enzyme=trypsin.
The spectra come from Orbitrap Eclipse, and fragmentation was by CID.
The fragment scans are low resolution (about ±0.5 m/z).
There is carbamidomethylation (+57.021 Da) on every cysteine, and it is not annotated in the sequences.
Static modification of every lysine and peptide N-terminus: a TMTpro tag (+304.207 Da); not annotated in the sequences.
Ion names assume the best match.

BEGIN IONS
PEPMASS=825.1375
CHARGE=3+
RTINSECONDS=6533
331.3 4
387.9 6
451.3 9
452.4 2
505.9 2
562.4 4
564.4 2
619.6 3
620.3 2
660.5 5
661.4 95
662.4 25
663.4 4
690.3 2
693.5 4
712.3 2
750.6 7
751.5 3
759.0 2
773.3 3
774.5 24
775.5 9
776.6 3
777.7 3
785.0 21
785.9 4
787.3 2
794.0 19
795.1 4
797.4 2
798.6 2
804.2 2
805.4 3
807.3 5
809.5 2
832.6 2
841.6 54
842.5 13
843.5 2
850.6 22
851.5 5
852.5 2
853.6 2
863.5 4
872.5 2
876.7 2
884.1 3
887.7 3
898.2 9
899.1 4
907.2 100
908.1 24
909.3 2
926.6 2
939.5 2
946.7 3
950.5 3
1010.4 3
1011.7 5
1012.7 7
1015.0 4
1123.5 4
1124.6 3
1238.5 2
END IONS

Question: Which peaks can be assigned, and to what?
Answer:
451.3: y1
564.4: y2
661.4: y3
331.3: y3++
774.5: y4
887.7: y5
863.5: b5
1123.5: b7
1238.5: b8
693.5: b9++
750.6: b10++
794.0: b11++
850.6: b12++
907.2: b13++
785.0: b11-H2O++
841.6: b12-H2O++
898.2: b13-H2O++
452.4: y1 iso1
662.4: y3 iso1
775.5: y4 iso1
1124.6: b7 iso1

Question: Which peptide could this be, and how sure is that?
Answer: QEGPFFLDFNSIIPIK - high

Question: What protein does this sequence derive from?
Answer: Calpain-7 (CAPN7, Q9Y6W3), residues 793 to 808.

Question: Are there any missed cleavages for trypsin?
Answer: None were missed.

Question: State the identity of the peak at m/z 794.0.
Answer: The ion at m/z 794.0 is b11++, corresponding to the first 11 residues (QEGPFFLDFNS), charge 2+.

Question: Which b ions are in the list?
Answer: b5, b7, b8, b9, b10, b11, b12 and b13.